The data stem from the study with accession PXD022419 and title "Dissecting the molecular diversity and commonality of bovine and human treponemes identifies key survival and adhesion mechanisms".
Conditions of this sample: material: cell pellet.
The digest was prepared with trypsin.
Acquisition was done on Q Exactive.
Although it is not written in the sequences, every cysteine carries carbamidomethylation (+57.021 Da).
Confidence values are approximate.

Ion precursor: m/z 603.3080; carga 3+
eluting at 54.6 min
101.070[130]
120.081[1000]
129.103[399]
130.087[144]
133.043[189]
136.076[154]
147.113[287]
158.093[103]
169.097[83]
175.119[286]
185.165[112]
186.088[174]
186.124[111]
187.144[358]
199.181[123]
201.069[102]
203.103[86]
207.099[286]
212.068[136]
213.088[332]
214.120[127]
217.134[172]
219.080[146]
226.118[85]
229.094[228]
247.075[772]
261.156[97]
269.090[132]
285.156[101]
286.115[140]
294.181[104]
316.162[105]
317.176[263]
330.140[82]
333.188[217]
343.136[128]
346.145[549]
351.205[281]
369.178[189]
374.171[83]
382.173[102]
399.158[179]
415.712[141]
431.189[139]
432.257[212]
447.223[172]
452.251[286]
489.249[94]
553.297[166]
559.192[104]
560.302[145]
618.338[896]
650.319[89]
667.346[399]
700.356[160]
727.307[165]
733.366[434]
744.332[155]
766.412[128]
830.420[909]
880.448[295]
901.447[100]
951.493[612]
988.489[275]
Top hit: MDVIGNNIANVNTTGFK
Probability: 99%
PTMs: none
Formula: C77H126N22O26S
Explained intensity: 52%
Bond coverage: 12 of 16
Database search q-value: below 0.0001
Fragment matches:
imm F: 120.081
y16-NH3++: 830.420
b2: 247.075
y9: 951.493
b3: 346.145
y6: 667.346
y1-H2O: 129.103
y8: 880.448
y1: 147.113
y4: 452.251
y3: 351.205
AN internal: 186.088
y5: 553.297
b7-NH3: 727.307
b7: 744.332
a2: 219.080
y1-NH3: 130.087
GNN internal: 286.115
y7: 766.412
NV internal: 214.120
NV-CO internal: 186.124
y2: 294.181
AN-CO internal: 158.093
IGN internal: 285.156
y6-NH3: 650.319
TT internal: 203.103
NTTG internal: 374.171
Further peaks fit a co-eluting peptide: NNTSCFVSAPDWVSAR, 3+, precursor 604.28. Ions: y1 175.119, b2 229.094, b3 330.140, y3 333.188, y4 432.257, y5 618.338, y6 733.366, y9 988.489